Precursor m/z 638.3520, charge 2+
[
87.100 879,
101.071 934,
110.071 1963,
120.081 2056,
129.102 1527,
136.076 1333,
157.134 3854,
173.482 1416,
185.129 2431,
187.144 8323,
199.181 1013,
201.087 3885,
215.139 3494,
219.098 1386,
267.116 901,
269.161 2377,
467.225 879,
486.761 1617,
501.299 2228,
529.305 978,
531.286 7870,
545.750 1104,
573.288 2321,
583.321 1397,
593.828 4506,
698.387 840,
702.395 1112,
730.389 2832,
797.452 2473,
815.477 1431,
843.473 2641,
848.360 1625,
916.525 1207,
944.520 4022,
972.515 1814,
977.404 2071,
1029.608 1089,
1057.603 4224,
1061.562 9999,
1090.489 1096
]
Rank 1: TLPTREVFLEA, high, 99%
Modifications: none
Elemental formula: C58H94N14O18
Precursor mass error: +1.9 ppm
Share of listed intensity explained: 61%
Cleavages seen: 6 of 10
Neutral mass: 1274.689 Da
Order not fixed by the main ion series: T1-L2, P3-E6
Ions assigned:
219.098	y2
1061.562	y9
531.286	y9^2
215.139	b2
698.387	b6
797.452	b7
944.520	b8
1057.603	b9
529.305	b9^2
593.828	b10^2
201.087	y2-H2O
187.144	a2
916.525	a8
1029.608	a9
583.321	internal-PTREV
730.389	internal-PTREVF
120.081	immonium F

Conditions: Sample origin: Homo sapiens. Recorded for this sample: run type: fraction series; strain: SK-N-MC expressing HLA-A*02:01; material: cells; health: Ewing sarcoma; treatment: interferon gamma; dose: 100 IU/mL; time: 24 h; extract: HLA class I peptides (bb7.2 immunoprecipitation); fraction: 3. The peptides were not produced by a protease digestion step. Instrument: Orbitrap Fusion (fragmentation by HCD).